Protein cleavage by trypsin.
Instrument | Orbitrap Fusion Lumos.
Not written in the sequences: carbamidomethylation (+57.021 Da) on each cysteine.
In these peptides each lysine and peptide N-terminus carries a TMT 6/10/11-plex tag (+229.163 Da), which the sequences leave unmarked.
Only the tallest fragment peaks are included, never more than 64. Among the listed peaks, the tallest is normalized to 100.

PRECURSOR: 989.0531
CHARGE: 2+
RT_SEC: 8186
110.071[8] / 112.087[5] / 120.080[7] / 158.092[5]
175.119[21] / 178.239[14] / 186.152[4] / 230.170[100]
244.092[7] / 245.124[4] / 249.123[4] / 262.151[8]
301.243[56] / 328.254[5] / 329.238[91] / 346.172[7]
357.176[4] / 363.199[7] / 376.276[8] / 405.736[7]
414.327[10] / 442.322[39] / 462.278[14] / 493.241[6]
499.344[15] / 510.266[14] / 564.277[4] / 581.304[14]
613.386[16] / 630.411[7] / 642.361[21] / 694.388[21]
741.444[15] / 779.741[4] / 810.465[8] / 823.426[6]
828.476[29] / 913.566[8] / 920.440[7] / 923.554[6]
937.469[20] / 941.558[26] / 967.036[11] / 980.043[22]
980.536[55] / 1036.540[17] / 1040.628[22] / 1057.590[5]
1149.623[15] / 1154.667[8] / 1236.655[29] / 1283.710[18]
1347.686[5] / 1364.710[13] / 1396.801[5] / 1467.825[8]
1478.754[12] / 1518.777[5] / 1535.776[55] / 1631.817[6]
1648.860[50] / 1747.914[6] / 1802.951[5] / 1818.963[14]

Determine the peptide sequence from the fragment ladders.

The neutral mass is 1976.092 Da for the 2+ precursor at m/z 989.0531.

y ladder as read from the C-terminus, with water plus a proton (19.018) as the base:
y1 175.119: +156.101 = R
y2 262.151: +87.032 = S
y3 363.199: +101.048 = T
y4 510.266: +147.067 = F
y5 581.304: +71.038 = A
y6 694.388: +113.084 = L/I
y7 823.426: +129.038 = E
y8 937.469: +114.043 = N
y9 1036.540: +99.071 = V
y10 1149.623: +113.083 = L/I
y11 1236.655: +87.032 = S
y12 1364.710: +128.055 = Q
y13 1478.754: +114.044 = N
y14 1535.776: +57.022 = G
y15 1648.860: +113.084 = L/I
From the last y ion up to MH+: 328.24 = V with the terminal +229.16

With a proton (1.007) as the starting point, the b ladder from the N-terminus reads:
b1 329.238: +328.231 = V with the terminal +229.16
b2 442.322: +113.084 = L/I
b3 499.344: +57.022 = G
b4 613.386: +114.042 = N
b5 741.444: +128.058 = Q
b6 828.476: +87.032 = S
b7 941.558: +113.082 = L/I
b8 1040.628: +99.070 = V
b9 1154.667: +114.039 = N
b10 1283.710: +129.043 = E
b11 1396.801: +113.091 = L/I
b12 1467.825: +71.024 = A

Spectrum assigned to VIGNQSLVNELAFTSR (calc. 1976.089 Da). The steps do not tell L from I, so the letters chosen there are not shown by the ladders.

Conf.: near certain, 99%
Assigned peaks:
imm(R-NH3)	112.087
imm(F)	120.080
y1-NH3+	158.092
y1+	175.119
tag ion	230.170
int NE	244.092
y2-NH3+	245.124
int FT	249.123
y2+	262.151
a1+	301.243
b1+	329.238
y3-NH3+	346.172
int NEL	357.176
y3+	363.199
a2+	414.327
b2+	442.322
y4-NH3+	493.241
b3+	499.344
y4+	510.266
y5-NH3+	564.277
y5+	581.304
b4+	613.386
y6+	694.388
b5+	741.444
b6-H2O+	810.465
y7+	823.426
b6+	828.476
a7+	913.566
y8-NH3+	920.440
b7-H2O+	923.554
y8+	937.469
b7+	941.558
p-H2O++	980.043
p-NH3++	980.536
y9+	1036.540
b8+	1040.628
y10+	1149.623
b9+	1154.667
y11+	1236.655
b10+	1283.710
y12-NH3+	1347.686
y12+	1364.710
b11+	1396.801
b12+	1467.825
y13+	1478.754
y14+	1535.776
y15+	1648.860